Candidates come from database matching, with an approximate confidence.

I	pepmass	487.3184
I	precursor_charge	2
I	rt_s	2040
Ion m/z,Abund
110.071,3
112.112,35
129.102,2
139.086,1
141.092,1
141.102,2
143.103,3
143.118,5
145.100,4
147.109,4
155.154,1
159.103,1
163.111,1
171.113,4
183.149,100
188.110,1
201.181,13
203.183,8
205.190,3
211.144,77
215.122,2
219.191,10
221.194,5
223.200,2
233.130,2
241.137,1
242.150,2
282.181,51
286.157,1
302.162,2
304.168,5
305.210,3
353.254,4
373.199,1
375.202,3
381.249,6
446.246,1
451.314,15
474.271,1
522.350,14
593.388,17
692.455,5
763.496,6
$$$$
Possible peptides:
1) IPGLAAK[iTRAQ8plex] (confidence 0.80)
2) LPGLAAK[iTRAQ8plex] (confidence 0.10)
Precursor neutral mass: 972.622 Da
Marked peaks for the first candidate: 451.31: y1 | 522.35: y2 | 593.39: y3 | 763.50: y5 | 211.14: b2 | 381.25: b4 | 183.15: a2 | 353.25: a4 | 143.12: internal GL-CO | 171.11: internal GL | 242.15: internal GLA | 305.21: tag ion

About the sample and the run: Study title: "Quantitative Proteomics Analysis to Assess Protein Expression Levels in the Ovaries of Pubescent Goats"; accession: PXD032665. This one is from Capra hircus. Recorded for this sample: strain: Anhui white goat; material: ovary; itraq mix: prepubertal and pubertal ovaries. The proteins had been digested by trypsin. Spectra were acquired on Q Exactive HF.